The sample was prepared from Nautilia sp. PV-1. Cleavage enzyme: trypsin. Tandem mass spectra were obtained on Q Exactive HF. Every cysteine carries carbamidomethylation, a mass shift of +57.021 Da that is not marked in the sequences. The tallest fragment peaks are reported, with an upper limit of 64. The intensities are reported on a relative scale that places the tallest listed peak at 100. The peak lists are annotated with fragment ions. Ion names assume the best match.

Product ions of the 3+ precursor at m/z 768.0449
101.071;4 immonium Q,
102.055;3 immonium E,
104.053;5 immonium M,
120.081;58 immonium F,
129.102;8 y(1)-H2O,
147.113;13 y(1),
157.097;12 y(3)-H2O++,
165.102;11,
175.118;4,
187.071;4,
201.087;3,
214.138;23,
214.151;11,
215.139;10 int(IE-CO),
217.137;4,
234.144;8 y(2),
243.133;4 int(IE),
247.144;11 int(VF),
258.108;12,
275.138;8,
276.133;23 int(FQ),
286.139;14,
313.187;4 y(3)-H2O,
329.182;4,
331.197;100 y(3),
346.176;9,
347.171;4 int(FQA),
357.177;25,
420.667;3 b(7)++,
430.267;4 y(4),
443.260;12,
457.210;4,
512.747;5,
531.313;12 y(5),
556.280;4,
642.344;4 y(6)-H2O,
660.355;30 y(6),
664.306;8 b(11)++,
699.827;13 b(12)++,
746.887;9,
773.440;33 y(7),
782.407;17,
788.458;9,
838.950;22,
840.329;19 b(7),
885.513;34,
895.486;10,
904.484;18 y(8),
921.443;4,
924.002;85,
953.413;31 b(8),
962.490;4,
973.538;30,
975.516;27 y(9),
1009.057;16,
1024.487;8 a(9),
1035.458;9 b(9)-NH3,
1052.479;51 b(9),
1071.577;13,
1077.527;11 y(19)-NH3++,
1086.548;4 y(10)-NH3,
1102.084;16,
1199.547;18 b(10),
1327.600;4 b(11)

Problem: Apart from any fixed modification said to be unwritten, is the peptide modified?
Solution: Negative.

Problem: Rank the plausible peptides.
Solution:
* MNNLDHDLVFQAMIETVPSK, 99%

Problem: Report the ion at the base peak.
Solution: m/z 331.197 is y(3): the last 3 residues (PSK), charge 1+.

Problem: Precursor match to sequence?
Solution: Error in ppm: -0.2 (calculated m/z 768.0451).

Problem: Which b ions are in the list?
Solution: b7, b8, b9, b10, b11 and b12.